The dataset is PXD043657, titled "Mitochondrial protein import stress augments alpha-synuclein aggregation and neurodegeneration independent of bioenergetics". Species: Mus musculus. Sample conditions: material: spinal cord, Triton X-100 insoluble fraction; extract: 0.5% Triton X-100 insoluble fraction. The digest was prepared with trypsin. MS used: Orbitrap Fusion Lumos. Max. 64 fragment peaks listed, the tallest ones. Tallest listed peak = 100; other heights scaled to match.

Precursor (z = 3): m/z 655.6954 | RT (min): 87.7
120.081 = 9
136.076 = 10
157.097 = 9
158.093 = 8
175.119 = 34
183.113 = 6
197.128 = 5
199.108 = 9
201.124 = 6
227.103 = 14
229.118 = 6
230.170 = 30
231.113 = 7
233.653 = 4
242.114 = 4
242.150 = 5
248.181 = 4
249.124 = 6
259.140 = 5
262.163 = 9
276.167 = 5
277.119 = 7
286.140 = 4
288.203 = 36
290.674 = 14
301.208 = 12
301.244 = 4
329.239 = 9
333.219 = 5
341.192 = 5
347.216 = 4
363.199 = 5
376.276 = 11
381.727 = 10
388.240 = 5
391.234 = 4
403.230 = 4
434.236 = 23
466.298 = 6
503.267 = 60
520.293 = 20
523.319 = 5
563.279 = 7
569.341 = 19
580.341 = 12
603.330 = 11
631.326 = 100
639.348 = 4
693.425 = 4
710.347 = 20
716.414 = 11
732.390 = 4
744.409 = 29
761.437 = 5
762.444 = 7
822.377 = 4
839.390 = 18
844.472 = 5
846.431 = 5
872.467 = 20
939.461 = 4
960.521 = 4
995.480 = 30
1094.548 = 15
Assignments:
ion	m/z
y1 +R	175.119
y2 +I	288.203
y3 +D	403.230
y6 +TLD	732.390
y7 +N	846.431
b1 +(+229.16)-V	329.239
b2 +H	466.298
b2^2	233.653
b3 +G	523.319
b3^2	262.163
b4 +G	580.341
b4^2	290.674
b5 +L	693.425
b5^2	347.216
y1-17	158.093
b6-18	762.444
b6-18^2	381.727
a1	301.244
cleaved tag	230.170
First choice: (+229.16)-VHGGLSPEINTLDDIR
Estimated probability: 99%
Mods: a TMT 6/10/11-plex tag on the N-terminus
Calculated monoisotopic mass: 1964.0530 Da
Taxon: Mus musculus
Residues the ladder does not order: S6-I9, T11-D13